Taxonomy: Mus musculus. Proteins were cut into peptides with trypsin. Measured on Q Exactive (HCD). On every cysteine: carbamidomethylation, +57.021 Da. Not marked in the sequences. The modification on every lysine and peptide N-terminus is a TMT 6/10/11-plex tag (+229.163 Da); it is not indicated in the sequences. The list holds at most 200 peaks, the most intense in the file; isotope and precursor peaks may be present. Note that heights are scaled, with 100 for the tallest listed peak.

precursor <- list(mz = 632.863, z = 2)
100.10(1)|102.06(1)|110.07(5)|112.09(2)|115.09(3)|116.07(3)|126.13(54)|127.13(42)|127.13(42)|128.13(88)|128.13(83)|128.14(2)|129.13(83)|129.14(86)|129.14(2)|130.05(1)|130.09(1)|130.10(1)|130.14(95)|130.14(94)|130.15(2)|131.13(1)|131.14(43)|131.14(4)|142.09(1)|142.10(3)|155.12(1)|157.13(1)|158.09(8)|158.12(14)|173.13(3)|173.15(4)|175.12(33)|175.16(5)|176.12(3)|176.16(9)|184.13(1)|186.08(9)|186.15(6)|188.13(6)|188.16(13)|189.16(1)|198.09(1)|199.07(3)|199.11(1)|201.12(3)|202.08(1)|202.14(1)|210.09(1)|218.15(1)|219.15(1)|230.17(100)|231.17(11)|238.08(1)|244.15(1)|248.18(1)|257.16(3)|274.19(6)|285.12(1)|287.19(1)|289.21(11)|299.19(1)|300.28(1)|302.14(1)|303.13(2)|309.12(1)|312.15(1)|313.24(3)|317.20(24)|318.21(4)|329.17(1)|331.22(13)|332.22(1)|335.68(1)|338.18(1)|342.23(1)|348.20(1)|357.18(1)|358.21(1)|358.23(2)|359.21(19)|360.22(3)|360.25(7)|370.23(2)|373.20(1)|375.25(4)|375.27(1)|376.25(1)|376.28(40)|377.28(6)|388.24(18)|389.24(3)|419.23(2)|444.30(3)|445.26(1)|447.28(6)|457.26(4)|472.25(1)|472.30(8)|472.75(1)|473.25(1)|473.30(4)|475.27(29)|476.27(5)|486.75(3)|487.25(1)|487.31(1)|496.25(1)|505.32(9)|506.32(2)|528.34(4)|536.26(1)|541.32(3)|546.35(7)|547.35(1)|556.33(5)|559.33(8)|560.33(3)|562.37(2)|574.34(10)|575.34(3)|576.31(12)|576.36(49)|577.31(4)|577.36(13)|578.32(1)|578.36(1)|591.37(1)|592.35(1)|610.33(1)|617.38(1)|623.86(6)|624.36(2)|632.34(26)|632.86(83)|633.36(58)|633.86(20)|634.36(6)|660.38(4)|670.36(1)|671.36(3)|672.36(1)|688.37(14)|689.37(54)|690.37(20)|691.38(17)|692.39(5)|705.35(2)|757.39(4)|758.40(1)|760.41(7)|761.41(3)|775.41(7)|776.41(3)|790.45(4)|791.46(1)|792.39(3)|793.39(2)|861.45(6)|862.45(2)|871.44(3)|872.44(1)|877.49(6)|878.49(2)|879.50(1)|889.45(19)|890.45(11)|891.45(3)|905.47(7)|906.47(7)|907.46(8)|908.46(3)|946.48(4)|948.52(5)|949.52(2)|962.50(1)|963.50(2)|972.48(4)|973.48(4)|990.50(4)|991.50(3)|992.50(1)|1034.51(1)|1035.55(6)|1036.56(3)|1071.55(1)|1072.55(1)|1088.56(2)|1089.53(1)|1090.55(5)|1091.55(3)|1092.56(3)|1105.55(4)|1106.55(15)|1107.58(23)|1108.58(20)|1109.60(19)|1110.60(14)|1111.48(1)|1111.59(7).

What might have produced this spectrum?
SASVDAEK
P(correct): 0.99
Next best: none close

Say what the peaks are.
376.28 is y1 | 505.32 is y2 | 576.36 is y3 | 790.45 is y5 | 877.49 is y6 | 948.52 is y7 | 317.20 is b1 | 388.24 is b2 | 475.27 is b3 | 574.34 is b4 | 689.37 is b5 | 760.41 is b6 | 889.45 is b7 | 487.31 is y2-H2O | 559.33 is y3-NH3 | 370.23 is b2-H2O | 457.26 is b3-H2O | 556.33 is b4-H2O | 671.36 is b5-H2O | 871.44 is b7-H2O | 289.21 is a1 | 360.25 is a2 | 447.28 is a3 | 546.35 is a4 | 861.45 is a7 | 623.86 is precursor-H2O++ | 632.86 is precursor++ | 302.14 is internal-SVD | 102.06 is imm E | 230.17 is whole tag | 126.13 is reporter ion | 127.13 is reporter ion | 127.13 is reporter ion | 128.13 is reporter ion | 128.13 is reporter ion | 128.14 is reporter ion | 129.13 is reporter ion | 129.14 is reporter ion | 129.14 is reporter ion | 130.14 is reporter ion | 130.14 is reporter ion | 130.15 is reporter ion | 131.13 is reporter ion | 131.14 is reporter ion | 131.14 is reporter ion | 231.17 is whole tag 13C | 318.21 is b1 13C | 377.28 is y1 13C | 389.24 is b2 13C | 476.27 is b3 13C | 506.32 is y2 13C | 547.35 is a4 13C | 560.33 is y3-NH3 13C | 575.34 is b4 13C | 577.36 is y3 13C | 578.36 is y3 13C2 | 624.36 is precursor-H2O++ 13C | 633.36 is precursor++ 13C | 633.86 is precursor++ 13C2 | 634.36 is precursor++ 13C3 | 672.36 is b5-H2O 13C | 690.37 is b5 13C | 691.38 is b5 13C2 | 692.39 is b5 13C3 | 761.41 is b6 13C | 791.46 is y5 13C | 862.45 is a7 13C | 872.44 is b7-H2O 13C | 878.49 is y6 13C | 879.50 is y6 13C2 | 890.45 is b7 13C | 891.45 is b7 13C2 | 949.52 is y7 13C
Likely co-fragmented peptide: ELSESNTVR (2+, m/z 632.34): 175.12 is y1 | 274.19 is y2 | 472.30 is b2 | 576.31 is y5 | 688.37 is b4 | 705.35 is y6 | 775.41 is b5 | 792.39 is y7 | 905.47 is y8 | 990.50 is b7